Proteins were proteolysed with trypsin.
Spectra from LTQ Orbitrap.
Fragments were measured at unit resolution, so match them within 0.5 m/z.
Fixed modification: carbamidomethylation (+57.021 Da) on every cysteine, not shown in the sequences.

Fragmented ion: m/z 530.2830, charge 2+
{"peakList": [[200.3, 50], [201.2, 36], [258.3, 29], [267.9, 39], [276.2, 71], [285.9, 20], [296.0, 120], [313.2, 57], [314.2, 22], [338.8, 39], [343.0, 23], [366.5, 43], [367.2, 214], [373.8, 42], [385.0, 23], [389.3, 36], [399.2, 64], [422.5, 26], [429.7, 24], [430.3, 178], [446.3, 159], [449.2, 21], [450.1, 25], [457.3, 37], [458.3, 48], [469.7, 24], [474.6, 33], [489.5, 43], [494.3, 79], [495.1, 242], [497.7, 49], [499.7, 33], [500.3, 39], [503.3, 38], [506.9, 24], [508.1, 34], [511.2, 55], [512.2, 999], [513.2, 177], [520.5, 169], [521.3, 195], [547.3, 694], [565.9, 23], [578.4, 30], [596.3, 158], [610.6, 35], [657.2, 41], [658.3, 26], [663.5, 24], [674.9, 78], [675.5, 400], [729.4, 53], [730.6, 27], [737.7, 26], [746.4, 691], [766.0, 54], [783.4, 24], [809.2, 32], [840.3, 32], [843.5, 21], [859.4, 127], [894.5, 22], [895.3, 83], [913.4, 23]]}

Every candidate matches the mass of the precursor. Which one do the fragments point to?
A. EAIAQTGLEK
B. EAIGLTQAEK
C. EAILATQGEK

Final answer: A, EAIAQTGLEK.

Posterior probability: 0.99
Fragment ions:
mz,ion
276.2,y2 +EK
389.3,y3 +L
446.3,y4 +G
547.3,y5 +T
675.5,y6 +Q
746.4,y7 +A
859.4,y8 +I
430.3,y8++
729.4,y7-NH3
296.0,b3-H2O
367.2,b4-H2O
596.3,b6-H2O
895.3,b9-H2O
521.3,precursor-H2O++